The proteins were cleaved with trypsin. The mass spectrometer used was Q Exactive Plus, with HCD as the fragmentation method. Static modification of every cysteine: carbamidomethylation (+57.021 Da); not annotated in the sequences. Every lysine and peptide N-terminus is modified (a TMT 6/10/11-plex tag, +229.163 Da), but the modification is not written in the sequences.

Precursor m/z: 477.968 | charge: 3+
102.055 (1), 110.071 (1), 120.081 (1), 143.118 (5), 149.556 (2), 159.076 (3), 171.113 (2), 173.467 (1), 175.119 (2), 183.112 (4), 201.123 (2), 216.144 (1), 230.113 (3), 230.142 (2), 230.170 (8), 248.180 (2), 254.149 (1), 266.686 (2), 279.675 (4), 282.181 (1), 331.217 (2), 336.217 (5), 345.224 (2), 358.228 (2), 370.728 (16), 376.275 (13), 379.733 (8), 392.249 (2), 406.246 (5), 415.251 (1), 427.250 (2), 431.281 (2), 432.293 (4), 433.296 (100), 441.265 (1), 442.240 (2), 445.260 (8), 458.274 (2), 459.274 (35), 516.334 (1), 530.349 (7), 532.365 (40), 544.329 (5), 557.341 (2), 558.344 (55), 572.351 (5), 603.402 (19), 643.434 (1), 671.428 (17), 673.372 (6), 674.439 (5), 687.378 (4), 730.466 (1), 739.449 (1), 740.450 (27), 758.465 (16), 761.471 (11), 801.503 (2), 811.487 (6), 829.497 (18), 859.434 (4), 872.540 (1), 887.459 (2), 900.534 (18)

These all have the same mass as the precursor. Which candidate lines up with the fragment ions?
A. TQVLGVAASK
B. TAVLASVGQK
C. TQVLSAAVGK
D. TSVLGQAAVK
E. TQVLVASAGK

C fits best. Matched b and y ion counts: 6 for A, 2 for B, 14 for C, 2 for D and 7 for E.

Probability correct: 0.99
Peak identities:
- int. AV-CO, 143.12
- int. SA, 159.08
- int. AV, 171.11
- int. LS-H2O, 183.11
- int. LS, 201.12
- int. SAA, 230.11
- cleaved tag, 230.17
- y3^2, 266.69
- b1, 331.22
- y1, 376.28
- a2, 431.28
- y2, 433.30
- b2-H2O, 441.27
- b2, 459.27
- a3, 530.35
- y3, 532.37
- b3, 558.34
- y4, 603.40
- a4, 643.43
- b4, 671.43
- y5, 674.44
- a5, 730.47
- b5-H2O, 740.45
- b5, 758.47
- y6, 761.47
- a6, 801.50
- b6-H2O, 811.49
- b6, 829.50
- a7, 872.54
- b7, 900.53